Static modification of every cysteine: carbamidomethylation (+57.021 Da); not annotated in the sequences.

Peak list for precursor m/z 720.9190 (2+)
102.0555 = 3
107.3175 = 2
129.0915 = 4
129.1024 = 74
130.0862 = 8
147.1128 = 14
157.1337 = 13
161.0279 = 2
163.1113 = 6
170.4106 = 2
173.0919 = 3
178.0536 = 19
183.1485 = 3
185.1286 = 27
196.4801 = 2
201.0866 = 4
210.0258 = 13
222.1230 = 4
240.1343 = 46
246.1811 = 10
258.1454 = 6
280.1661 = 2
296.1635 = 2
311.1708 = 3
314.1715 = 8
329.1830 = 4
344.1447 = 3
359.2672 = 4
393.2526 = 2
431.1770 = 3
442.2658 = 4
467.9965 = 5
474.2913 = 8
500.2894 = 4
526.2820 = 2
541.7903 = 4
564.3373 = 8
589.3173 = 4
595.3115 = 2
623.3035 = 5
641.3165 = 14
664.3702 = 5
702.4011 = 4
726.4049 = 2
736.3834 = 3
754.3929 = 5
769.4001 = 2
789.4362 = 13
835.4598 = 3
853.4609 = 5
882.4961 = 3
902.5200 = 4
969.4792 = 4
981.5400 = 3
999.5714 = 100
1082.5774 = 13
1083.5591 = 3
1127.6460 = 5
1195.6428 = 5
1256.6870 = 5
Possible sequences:
1. IAEKPLSIDDIVK - 0.99
PTMs: none; Calculated mass: 1439.8235 Da; Precursor error: -0.1 ppm; Share of listed intensity explained: 78%; Bonds covered: 12 of 12; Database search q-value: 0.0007; Neutral mass: 1439.823 Da; Order not shown by the fragments: none
Peak labels:
- 102.06: imm E
- 129.10: y1-H2O
- 130.09: y1-NH3
- 147.11: y1
- 157.13: a2
- 173.09: internal AE-CO
- 185.13: b2
- 201.09: internal AE
- 240.13: internal EK-H2O
- 246.18: y2
- 258.15: internal EK
- 296.16: b3-H2O
- 311.17: internal AEK-H2O
- 314.17: b3
- 329.18: internal AEK
- 344.14: internal IDD
- 359.27: y3
- 431.18: internal SIDD
- 442.27: b4
- 474.29: y4
- 500.29: y9 2+
- 541.79: b10 2+
- 564.34: y10 2+
- 589.32: y5
- 641.32: internal PLSIDD
- 664.37: y12 2+
- 702.40: y6
- 789.44: y7
- 902.52: y8
- 999.57: y9
- 1082.58: b10

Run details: The protease here was trypsin. Acquisition details: instrument Q Exactive, fragmentation HCD.